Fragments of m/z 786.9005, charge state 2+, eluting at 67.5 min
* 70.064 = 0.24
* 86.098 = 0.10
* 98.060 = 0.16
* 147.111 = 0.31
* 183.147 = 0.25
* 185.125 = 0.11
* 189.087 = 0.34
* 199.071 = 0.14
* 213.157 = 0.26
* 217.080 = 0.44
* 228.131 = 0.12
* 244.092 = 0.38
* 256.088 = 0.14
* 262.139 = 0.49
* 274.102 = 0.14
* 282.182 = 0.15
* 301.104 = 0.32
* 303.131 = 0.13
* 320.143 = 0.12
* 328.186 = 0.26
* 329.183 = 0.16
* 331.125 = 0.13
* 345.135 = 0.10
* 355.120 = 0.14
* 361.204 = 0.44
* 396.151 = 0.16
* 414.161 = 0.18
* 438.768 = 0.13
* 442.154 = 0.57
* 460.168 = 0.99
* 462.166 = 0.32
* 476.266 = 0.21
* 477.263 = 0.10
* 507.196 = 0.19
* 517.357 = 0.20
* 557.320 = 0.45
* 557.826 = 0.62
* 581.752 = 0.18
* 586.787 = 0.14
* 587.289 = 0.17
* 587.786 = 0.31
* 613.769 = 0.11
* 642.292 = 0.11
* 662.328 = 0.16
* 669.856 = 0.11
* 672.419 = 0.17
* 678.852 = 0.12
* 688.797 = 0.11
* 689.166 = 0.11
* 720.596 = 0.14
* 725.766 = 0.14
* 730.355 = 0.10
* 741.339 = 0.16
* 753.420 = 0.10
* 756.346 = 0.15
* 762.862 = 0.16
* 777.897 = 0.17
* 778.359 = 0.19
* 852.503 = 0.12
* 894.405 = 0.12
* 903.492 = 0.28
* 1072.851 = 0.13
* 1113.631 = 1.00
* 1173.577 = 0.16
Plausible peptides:
- SEGGEPLAC(+57.02)VVIVDK (99%)
Mods: carbamidomethylation on C9 | Elemental formula: C67H113N17O24S | Calculated mass: 1571.7865 Da | Mass error: -0.0 ppm | Share of listed intensity explained: 55% | Bonds covered: 10 of 14 | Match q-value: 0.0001 | Source protein: Transcriptional regulator GfcR (pyrE, I3R3J5) | Position in protein: 173-187 | Measured neutral mass: 1571.786 Da | Residues the ladder does not order: S1-E2, P6-L7, V10-I12
Peaks accounted for:
mz,ion
147.111,y1
262.139,y2
361.204,y3
672.419,y6
903.492,y8
1113.631,y10
557.320,y10 2+
678.852,y13 2+
217.080,b2
274.102,b3
331.125,b4
460.168,b5
741.339,b8
669.856,y13-H2O 2+
199.071,b2-H2O
256.088,b3-H2O
442.154,b5-H2O
189.087,a2
303.131,a4
777.897,precursor-H2O 2+
213.157,internal VI
244.092,internal EGG
282.182,internal PLA
328.186,internal IVD
70.064,immonium P
86.098,immonium L/I

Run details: Taxon: Haloferax mediterranei ATCC 33500. Sample details: strain: R-4 (ATCC 33500); material: membrane fraction (detergent micelles); genotype: wild type; treatment: anaerobic with 50 mM nitrate (denitrifying); time: 6 days anaerobic incubation; medium: 20% salt water with 0.5% yeast extract; extract: Triton X-100 solubilised membrane proteins; method: reversed-phase peptide LC, positive ESI QTOF, Auto MS/MS. Cleaved with trypsin. MS2 fragmentation method: CID.